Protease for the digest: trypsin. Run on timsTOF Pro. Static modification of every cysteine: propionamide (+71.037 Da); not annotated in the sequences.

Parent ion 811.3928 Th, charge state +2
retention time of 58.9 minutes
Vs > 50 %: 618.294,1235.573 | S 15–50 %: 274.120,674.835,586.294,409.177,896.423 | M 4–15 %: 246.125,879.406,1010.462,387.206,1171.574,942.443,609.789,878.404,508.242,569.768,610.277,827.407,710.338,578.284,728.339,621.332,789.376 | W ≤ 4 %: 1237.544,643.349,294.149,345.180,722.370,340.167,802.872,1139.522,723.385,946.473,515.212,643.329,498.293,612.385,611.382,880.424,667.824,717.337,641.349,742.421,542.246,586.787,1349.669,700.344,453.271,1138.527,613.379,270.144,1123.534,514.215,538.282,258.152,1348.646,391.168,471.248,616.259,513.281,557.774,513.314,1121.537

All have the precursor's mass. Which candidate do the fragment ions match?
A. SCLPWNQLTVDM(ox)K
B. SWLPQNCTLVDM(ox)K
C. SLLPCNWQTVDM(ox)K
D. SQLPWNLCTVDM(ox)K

B, which is SWLPQNCTLVDM(ox)K. How many b and y ions does each candidate match? 4 for A, 15 for B, 3 for C and 5 for D.

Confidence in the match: 0.99
Matched peaks: 294.149 = y(2) | 409.177 = y(3) | 508.242 = y(4) | 621.332 = y(5) | 722.370 = y(6) | 896.423 = y(7) | 1010.462 = y(8) | 1138.527 = y(9) | 569.768 = y(9)++ | 1235.573 = y(10) | 618.294 = y(10)++ | 1348.646 = y(11) | 674.835 = y(11)++ | 274.120 = b(2) | 387.206 = b(3) | 345.180 = y(3)-CH4SO | 391.168 = y(3)-H2O | 878.404 = y(7)-H2O | 879.406 = y(7)-NH3 | 946.473 = y(8)-CH4SO | 1171.574 = y(10)-CH4SO | 586.294 = y(10)-CH4SO++ | 609.789 = y(10)-NH3++ | 246.125 = a(2) | 802.872 = precursor-NH3++ | 728.339 = int(PQNCTL)